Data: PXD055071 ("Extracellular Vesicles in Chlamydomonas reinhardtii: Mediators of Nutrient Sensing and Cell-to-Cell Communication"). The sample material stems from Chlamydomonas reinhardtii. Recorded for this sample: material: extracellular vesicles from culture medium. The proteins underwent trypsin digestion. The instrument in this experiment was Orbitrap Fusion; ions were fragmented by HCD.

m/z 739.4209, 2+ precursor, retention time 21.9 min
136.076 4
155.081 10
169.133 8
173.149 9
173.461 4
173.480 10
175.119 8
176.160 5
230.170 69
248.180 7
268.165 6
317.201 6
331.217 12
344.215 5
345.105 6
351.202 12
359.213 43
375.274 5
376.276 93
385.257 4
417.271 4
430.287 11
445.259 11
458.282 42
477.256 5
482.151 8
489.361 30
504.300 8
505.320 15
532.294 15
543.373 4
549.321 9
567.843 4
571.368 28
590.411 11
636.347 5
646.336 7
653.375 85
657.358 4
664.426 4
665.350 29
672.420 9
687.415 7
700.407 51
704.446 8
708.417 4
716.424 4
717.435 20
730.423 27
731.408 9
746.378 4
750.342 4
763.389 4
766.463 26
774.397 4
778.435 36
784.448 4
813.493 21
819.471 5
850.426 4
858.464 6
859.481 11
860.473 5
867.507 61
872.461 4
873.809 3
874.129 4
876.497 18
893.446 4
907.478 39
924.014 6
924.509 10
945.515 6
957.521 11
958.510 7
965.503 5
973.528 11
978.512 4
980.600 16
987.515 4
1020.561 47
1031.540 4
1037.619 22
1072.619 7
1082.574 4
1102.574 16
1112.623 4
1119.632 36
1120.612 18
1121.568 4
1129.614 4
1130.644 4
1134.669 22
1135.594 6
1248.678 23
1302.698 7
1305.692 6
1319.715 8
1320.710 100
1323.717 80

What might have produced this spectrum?
(tmt)-EVIELC(cam)EK(tmt) - firm, 99%

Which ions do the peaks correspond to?
cleaved tag at 230.170 | a1 at 331.217 | b1 at 359.213 | y1 at 376.276 | a2 at 430.287 | b2 at 458.282 | y2 at 505.320 | a3 at 543.373 | b3 at 571.368 | y3 at 665.350 | b4 at 700.407 | parent-H2O^2+ at 730.423 | y4 at 778.435 | b5 at 813.493 | y5 at 907.478 | b6 at 973.528 | y6 at 1020.561 | b7 at 1102.574 | y7 at 1119.632

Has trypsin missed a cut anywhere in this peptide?
No.